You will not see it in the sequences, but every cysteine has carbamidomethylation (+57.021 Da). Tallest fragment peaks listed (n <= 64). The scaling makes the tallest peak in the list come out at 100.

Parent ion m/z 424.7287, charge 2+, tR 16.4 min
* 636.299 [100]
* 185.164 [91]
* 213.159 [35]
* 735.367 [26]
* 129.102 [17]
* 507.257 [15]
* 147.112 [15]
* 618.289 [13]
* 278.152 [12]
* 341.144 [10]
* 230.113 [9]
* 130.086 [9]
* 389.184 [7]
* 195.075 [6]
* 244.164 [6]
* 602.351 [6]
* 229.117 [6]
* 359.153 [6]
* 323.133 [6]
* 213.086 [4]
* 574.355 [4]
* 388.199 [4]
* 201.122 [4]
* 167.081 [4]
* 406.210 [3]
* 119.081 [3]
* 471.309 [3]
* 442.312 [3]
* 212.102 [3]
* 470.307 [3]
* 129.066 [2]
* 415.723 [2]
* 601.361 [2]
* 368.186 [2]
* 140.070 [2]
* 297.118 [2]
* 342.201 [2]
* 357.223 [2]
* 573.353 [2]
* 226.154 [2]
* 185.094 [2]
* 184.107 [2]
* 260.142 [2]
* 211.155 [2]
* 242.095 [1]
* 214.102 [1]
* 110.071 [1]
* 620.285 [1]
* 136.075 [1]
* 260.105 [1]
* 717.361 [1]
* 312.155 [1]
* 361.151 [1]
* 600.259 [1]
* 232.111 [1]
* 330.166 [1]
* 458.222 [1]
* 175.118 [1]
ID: LVETQMK (99%)
Elemental formula: C36H65N9O12S | Monoisotopic mass: 847.4473 Da | Error: -5.3 ppm | Intensity explained: 84% | Backbone bonds with an ion: 6 of 6 | Precursor neutral mass: 847.443 Da | Termini: one end was not made by the enzyme | Order taken from the database: none
Fragment annotation: {"y1-H2O": 129.102, "y1-NH3": 130.086, "y1": 147.112, "a2": 185.164, "internal-VE-CO": 201.122, "internal-TQ-H2O": 212.102, "b2": 213.159, "internal-VE": 229.117, "internal-TQ": 230.113, "internal-QM-CO": 232.111, "internal-QM": 260.105, "y2-H2O": 260.142, "y2": 278.152, "internal-VET-H2O": 312.155, "internal-VET": 330.166, "internal-ETQ-H2O": 341.144, "b3": 342.201, "internal-ETQ": 359.153, "internal-TQM": 361.151, "y6 2+": 368.186, "y3-H2O": 388.199, "y3-NH3": 389.184, "y3": 406.210, "parent-H2O 2+": 415.723, "internal-VETQ": 458.222, "y4": 507.257, "y5-H2O": 618.289, "y5": 636.299, "y6-H2O": 717.361, "y6": 735.367}

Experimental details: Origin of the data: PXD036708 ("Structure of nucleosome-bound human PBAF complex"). The sample material stems from Homo sapiens. Structural study of the recombinant 13-subunit human PBAF chromatin remodeling complex bound to an in vitro acetylated nucleosome in the ADP-BeF3 state. Cross-linking mass spectrometry of the PBAF-nucleosome complex supported cryo-EM model building; the three runs are repeat injections of one cross-linked sample. Sample conditions: strain: Expi293F; material: purified recombinant PBAF complex bound to acetylated nucleosome; treatment: DSS cross-linking with ADP-BeF3. Peptides were generated by digestion with trypsin. Tandem mass spectra were obtained on Q Exactive by means of HCD fragmentation.